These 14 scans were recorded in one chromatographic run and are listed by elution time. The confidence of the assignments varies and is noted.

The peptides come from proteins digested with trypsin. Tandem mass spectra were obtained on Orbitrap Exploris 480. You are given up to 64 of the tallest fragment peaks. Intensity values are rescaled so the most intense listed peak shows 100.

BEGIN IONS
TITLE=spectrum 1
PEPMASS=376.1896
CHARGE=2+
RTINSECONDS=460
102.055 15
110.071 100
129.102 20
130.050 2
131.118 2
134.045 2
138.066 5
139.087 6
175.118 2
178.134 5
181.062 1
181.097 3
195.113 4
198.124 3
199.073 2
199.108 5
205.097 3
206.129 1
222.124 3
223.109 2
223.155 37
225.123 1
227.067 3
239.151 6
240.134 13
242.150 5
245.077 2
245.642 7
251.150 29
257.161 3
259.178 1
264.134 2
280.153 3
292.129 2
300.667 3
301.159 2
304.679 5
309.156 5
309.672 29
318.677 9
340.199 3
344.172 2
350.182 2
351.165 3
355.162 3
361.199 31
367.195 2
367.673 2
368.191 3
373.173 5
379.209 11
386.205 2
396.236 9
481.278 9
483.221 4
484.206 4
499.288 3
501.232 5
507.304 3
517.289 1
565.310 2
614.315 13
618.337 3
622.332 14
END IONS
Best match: HDPASPK, outside chance, 35%
Fragment ions:
ion	m/z
imm H	110.071
y1-H2O	129.102
y6	614.315
y5-H2O	481.278
y5	499.288
p-NH3++	367.673

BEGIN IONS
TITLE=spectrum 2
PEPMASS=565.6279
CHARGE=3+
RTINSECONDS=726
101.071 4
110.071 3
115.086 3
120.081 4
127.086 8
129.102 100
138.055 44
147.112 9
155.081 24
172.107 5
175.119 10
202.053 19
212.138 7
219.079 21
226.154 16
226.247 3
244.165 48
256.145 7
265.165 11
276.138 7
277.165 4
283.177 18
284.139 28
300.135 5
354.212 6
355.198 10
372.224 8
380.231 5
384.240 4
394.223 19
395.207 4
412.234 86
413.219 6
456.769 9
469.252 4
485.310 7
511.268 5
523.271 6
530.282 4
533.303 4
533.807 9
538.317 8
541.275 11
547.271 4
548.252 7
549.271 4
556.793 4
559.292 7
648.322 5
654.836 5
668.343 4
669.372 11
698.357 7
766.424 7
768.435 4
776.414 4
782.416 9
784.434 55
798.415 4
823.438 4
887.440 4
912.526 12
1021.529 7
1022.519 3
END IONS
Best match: QAVSSTVSSAKDTVASR selected as M+1, favoured, 65%
Fragment ions:
ion	m/z
y1	175.119
p-H2O+++	559.292
y14++	698.357
y10	1021.529
a2	172.107
y6	648.322
y10++	511.268
y13++	654.836
y5	533.303
a1	101.071
y7	776.414

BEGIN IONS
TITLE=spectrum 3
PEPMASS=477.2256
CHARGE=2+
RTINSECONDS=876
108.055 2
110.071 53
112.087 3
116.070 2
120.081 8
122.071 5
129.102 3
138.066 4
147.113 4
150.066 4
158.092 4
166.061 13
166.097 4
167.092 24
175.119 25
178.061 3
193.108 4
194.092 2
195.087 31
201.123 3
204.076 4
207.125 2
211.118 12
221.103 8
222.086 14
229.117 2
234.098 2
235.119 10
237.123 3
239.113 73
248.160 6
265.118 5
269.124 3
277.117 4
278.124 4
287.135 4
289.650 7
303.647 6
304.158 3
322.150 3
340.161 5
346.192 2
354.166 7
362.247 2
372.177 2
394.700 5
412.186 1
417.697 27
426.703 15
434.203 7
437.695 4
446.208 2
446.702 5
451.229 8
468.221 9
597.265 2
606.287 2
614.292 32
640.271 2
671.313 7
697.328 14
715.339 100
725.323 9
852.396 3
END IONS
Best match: THTYFER, secure, 99%
Fragment ions:
ion	m/z
y5	715.339
b2	239.113
imm H	110.071
y4	614.292
y6-H2O++	417.697
y1	175.119
y6++	426.703
y5-H2O	697.328
a2	211.118
p-H2O++	468.221
imm F	120.081
y3	451.229
b2-H2O	221.103
y3-NH3	434.203
b3	340.161
internal-TY	265.118
y2-NH3	287.135
y1-NH3	158.092
internal-FE	277.117
internal-TY-CO	237.123
y2	304.158
imm R-NH3	112.087
b3-H2O	322.150
y6	852.396
y4-NH3	597.265
internal-TYF	412.186

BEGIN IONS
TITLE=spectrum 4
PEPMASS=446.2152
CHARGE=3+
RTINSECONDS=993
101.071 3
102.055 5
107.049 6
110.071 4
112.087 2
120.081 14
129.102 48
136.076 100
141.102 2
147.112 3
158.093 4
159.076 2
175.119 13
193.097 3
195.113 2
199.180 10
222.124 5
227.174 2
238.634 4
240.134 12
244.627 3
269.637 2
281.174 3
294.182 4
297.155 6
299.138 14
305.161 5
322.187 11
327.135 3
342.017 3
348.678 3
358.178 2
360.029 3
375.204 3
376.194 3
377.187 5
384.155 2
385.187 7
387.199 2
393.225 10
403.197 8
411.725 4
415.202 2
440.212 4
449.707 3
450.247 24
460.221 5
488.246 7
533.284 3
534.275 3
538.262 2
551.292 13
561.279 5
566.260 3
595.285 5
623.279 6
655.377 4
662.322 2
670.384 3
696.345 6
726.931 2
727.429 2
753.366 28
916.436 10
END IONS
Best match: EKYYGYT[Dehydrated]GAFR, outside chance, 20% / E[Dehydrated]KYYGYTGAFR, outside chance, 10%
Same sequence; the site is what is uncertain.
Fragment ions, assuming the first:
ion	m/z
imm Y	136.076
y7	753.366
y4	450.247
imm F	120.081
internal-YY-CO	299.138
y1	175.119
b2-H2O	240.134
y2	322.187
y3	393.225
y8	916.436
b3-H2O	403.197
y6	696.345
b5-H2O	623.279
y2-NH3	305.161
y7++	377.187
a1	102.055
y10-H2O++	595.285
p-H2O+++	440.212
y1-NH3	158.093
y6++	348.678
y5	533.284
y8-H2O++	449.707
internal-YY	327.135
y3-NH3	376.194
b4-H2O	566.260
internal-YYG	384.155
imm R-NH3	112.087

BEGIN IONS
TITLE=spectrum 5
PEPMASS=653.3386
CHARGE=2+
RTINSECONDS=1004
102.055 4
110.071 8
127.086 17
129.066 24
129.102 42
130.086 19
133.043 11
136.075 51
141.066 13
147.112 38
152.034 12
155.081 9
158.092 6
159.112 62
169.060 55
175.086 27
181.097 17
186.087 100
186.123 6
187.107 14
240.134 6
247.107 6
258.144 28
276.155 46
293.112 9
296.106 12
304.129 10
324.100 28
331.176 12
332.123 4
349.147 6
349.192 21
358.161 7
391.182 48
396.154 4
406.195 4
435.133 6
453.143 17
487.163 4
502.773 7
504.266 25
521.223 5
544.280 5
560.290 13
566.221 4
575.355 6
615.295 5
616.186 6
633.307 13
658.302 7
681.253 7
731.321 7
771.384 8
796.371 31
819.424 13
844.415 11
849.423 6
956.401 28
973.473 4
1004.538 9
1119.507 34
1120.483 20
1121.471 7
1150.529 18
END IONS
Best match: SVDGKEDLIW[Oxidation]K, favoured, 75%
Fragment ions:
ion	m/z
a2	159.112
y1-H2O	129.102
y1	147.112
y2	349.192
y1-NH3	130.086
b2	187.107
y9++	560.290
y6	819.424
y2-H2O	331.176
y8	1004.538
y8++	502.773
b7	731.321
y4	575.355
imm E	102.055

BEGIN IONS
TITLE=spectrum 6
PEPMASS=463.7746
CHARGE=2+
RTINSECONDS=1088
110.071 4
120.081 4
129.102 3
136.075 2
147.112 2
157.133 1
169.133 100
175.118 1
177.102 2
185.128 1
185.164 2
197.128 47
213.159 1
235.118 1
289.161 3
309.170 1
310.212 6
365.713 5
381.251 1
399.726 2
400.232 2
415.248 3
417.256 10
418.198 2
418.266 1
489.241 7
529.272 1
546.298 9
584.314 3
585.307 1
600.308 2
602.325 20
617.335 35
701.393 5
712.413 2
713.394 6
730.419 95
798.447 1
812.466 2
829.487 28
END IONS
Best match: PVLAENRK, secure, 99%
Fragment ions:
ion	m/z
a2	169.133
y6	730.419
b2	197.128
y5	617.335
y7	829.487
y3	417.256
y4	546.298
b3	310.212
y6-NH3	713.394
y6++	365.713
y1-H2O	129.102
y7++	415.248
y5-NH3	600.308
y3-NH3	400.232
y6-H2O	712.413
y7-NH3	812.466
internal-VL-CO	185.164
y1	147.112
internal-LA-CO	157.133
internal-LA	185.128
b4	381.251
y5++	309.170
internal-VL	213.159
y4-NH3	529.272

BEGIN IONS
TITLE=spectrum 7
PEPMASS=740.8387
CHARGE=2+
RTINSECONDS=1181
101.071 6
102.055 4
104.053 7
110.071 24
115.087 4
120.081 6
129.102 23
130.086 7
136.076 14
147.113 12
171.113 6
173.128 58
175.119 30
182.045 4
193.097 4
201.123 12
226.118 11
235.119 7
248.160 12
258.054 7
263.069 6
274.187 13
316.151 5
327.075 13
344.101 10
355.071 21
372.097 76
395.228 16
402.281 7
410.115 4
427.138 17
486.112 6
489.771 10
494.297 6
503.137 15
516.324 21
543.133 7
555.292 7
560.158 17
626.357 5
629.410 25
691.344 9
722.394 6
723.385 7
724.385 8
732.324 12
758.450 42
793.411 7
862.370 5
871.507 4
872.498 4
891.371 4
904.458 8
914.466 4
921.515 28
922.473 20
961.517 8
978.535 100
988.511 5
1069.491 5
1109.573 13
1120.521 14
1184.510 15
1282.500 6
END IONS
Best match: C[Carbamidomethyl]N[Ammonia-loss]NMGYEINKVR, uncertain, 50% / C[Carbamidomethyl]NN[Ammonia-loss]MGYEINKVR, outside chance, 25%
Same sequence; the site is what is uncertain.
Fragment ions, assuming the first:
ion	m/z
y8	978.535
b3	372.097
y6	758.450
y1	175.119
y7	921.515
y5	629.410
b3-NH3	355.071
y4	516.324
b5	560.158
b4	503.137
imm Y	136.076
y9	1109.573
y2	274.187
p-NH3++	732.324
a3	344.101
y8++	489.771
y8-NH3	961.517
y9++	555.292
b5-NH3	543.133
b2	258.054
imm M	104.053
y3	402.281
b4-NH3	486.112
imm E	102.055

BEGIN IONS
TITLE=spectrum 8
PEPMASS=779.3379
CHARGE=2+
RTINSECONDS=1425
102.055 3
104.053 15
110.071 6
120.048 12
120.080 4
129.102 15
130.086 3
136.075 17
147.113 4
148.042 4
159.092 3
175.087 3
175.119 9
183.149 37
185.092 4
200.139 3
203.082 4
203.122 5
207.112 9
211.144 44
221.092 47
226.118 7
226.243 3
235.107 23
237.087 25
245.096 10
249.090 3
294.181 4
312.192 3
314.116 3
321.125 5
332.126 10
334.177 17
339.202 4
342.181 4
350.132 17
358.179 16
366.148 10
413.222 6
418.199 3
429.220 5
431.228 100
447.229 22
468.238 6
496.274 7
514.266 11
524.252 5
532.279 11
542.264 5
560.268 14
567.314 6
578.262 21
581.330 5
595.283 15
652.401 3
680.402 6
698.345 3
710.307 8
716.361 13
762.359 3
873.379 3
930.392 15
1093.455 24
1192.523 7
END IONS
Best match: YAMVYGYN[Deamidated]AAYDR, secure, 99%
Fragment ions:
ion	m/z
y9	1093.455
b2	235.107
y5-NH3	578.262
imm Y	136.075
internal-YN[Deamidated]A	350.132
y5	595.283
y8	930.392
imm M	104.053
b3	366.148
a2	207.112
y1	175.119
y6	710.307
y10	1192.523
y7	873.379

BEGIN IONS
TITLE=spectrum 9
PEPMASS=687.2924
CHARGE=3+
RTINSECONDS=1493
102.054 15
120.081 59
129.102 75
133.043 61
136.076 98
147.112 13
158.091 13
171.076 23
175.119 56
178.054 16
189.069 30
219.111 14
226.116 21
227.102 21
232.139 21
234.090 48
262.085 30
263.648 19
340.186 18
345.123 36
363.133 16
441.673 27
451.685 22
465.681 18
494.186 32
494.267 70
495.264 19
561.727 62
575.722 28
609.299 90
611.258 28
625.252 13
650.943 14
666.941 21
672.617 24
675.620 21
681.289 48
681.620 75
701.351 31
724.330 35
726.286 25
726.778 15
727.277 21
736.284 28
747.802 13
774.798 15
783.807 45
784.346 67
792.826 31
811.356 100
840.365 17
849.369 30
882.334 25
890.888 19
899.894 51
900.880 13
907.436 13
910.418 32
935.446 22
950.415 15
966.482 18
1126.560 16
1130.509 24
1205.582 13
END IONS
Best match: C[Carbamidomethyl]TTLISSEGYVSDDYVGR with a calcium ion in place of two protons (+37.947 Da) (unlocalised), probable, 90%
Fragment ions:
ion	m/z
y7	811.356
imm Y	136.076
y5	609.299
p-NH3+++	681.620
y4	494.267
a1	133.043
y1	175.119
y16++	899.894
a2	234.090
p-H2O+++	681.289
b3-H2O	345.123
y6	724.330
y8	910.418
y14++	792.826
y15++	849.369
b2	262.085
y13++	736.284
y10	1130.509
y13-H2O++	727.277
y2	232.139
y16-H2O++	890.888
y15-H2O++	840.365
b3	363.133
y17++	950.415
y1-NH3	158.091

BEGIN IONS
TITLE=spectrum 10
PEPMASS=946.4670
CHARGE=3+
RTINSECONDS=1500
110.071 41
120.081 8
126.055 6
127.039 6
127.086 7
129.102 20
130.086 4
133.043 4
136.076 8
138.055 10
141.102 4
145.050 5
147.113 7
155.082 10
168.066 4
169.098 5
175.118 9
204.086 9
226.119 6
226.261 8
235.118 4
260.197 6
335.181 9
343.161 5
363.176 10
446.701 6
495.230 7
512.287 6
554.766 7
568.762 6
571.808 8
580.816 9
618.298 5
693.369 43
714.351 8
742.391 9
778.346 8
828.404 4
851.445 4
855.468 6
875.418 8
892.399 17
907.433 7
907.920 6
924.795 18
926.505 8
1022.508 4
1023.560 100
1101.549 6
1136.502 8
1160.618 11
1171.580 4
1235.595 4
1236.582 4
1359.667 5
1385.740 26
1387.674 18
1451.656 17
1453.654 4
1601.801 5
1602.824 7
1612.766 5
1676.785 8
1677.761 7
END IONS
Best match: YRVPM[Oxidation]DNPFVSEPGAHPAIYAYGIR selected as M+1, favoured, 65% / YRVP[Oxidation]MDNPFVSEPGAHPAIYAYGIR selected as M+1, outside chance, 30%
Same sequence; the site is what is uncertain.
Fragment ions, assuming the first:
ion	m/z
y9	1023.560
y13++	693.369
imm H	110.071
y13	1385.740
p-CH4SO+++	924.795
b7	892.399
b12	1451.656
y10	1160.618
internal-PGAH	363.176
internal-PG	155.082
y1	175.118
y10++	580.816
y6	742.391
y8	926.505
b6	778.346
imm Y	136.076
b9	1136.502
imm F	120.081
b6-CH4SO	714.351
b15	1676.785
internal-PG-CO	127.086
b16++	907.433
b8++	495.230
b9++	568.762
b7++	446.701
y7	855.468
y9++	512.287
internal-PGA	226.119
b10++	618.298
b15-CH4SO	1612.766
internal-PA	169.098
y15	1601.801
b7-CH4SO	828.404
b10	1235.595
b10-CH4SO	1171.580
internal-PA-CO	141.102
internal-HP	235.118

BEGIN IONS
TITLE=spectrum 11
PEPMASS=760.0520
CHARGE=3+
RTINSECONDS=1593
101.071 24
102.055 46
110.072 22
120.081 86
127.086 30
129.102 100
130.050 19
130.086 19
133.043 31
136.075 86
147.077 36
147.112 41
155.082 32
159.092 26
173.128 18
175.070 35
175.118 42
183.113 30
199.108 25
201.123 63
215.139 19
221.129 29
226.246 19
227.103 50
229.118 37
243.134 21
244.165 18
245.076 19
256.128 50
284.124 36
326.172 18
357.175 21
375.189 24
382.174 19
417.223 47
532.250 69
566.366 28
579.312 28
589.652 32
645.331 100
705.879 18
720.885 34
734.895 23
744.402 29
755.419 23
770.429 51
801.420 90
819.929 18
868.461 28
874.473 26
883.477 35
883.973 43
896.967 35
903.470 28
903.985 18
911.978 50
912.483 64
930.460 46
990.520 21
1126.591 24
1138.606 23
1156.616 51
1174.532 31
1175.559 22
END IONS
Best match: EVSNKIVGYLDEEGVLDQNR selected as M+1, secure, 99%
Fragment ions:
ion	m/z
y5	645.331
y7	801.420
imm Y	136.075
y4	532.250
a2	201.123
b7	770.429
y3	417.223
a1	102.055
y8	930.460
y1	175.118
b2	229.118
y10	1174.532
y6	744.402
imm Q	101.071
b9	990.520
internal-LDQ	357.175

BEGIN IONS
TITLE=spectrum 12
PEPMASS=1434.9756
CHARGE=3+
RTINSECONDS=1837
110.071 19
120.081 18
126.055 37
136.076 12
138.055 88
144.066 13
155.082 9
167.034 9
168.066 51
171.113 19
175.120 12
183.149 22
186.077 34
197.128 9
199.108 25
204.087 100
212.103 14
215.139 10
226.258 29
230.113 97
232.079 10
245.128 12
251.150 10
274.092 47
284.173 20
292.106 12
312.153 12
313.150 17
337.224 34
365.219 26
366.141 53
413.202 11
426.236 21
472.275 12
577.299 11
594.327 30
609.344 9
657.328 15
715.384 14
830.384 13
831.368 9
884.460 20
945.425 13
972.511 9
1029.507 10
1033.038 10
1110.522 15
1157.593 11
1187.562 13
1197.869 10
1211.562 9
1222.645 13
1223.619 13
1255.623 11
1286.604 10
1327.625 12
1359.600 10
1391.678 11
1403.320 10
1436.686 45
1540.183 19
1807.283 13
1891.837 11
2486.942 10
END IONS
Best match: TPNLGYSFETNSGNAFHYFTYGVAC[Carbamidomethyl]SEVEIDC[Carbamidomethyl]LTGDHK selected as M+2, uncertain, 55%
Fragment ions:
ion	m/z
b2	199.108
b4	426.236
y2	284.173
a2	171.113
imm H	110.071
imm F	120.081
b3	313.150
b10	1110.522
y7	830.384
b32-H2O++	1807.283
y8	945.425
imm Y	136.076
y11	1286.604

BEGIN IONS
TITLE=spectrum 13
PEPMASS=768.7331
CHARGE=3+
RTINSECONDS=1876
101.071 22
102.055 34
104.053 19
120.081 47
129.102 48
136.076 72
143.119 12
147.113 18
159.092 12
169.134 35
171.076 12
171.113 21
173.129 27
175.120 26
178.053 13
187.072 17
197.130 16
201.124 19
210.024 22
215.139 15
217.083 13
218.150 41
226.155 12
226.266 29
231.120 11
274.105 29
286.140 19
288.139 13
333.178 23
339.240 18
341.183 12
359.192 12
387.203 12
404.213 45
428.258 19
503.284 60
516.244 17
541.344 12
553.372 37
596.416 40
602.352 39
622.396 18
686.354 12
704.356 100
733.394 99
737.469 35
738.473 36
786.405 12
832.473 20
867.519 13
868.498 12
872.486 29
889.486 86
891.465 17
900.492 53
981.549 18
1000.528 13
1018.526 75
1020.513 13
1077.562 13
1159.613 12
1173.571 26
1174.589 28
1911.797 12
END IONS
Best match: KPLTIC[Trioxidation]PVTDGLEGVMVVADAK, probable, 90%
Fragment ions:
ion	m/z
y7	733.394
y9	889.486
y10	1018.526
y5	503.284
b8	900.492
y1-H2O	129.102
y4	404.213
y2	218.150
y6	602.352
b5	553.372
internal-PV-CO	169.134
imm E	102.055
internal-TDG	274.105
y3	333.178
internal-GL	171.113
internal-DGL	286.140
y2-NH3	201.124
imm M	104.053
y1	147.113
b3	339.240
internal-EG	187.072
internal-PV	197.130
internal-LT	215.139
internal-TD	217.083
internal-GVM	288.139
internal-GL-CO	143.119
b2	226.155
b15++	786.405
b6-H2O	686.354

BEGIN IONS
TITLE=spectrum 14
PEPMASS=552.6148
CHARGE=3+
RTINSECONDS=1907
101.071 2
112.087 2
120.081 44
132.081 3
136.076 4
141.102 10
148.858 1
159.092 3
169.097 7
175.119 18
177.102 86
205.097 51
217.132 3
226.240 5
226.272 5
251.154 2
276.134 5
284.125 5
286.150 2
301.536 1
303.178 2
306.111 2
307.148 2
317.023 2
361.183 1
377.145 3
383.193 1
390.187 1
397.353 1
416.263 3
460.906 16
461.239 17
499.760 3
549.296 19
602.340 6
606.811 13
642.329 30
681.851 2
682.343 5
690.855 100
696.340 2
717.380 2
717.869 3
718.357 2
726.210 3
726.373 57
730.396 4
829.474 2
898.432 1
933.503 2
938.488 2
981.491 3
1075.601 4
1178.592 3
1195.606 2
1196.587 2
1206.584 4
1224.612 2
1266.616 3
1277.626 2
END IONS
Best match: GFAPADVFVQWLQR + a sodium ion in place of a proton (+21.982 Da) (site open), probable, 90%
Fragment ions:
ion	m/z
y11++	690.855
a2	177.102
y12++	726.373
b2	205.097
imm F	120.081
y10++	642.329
y1	175.119
y11+++ isotope	461.239
y11+++	460.906
y9++	606.811
internal-AP-CO	141.102
internal-AP	169.097
y4	602.340
y11-NH3++	682.343
b3	276.134
y8	1075.601
y5	730.396
y10-NH3	1266.616
y3	416.263
internal-APAD[Cation:Na]	377.145
imm W	159.092
imm Q	101.071
y2	303.178
y11-H2O++	681.851
y2-NH3	286.150
y6	829.474
imm R-NH3	112.087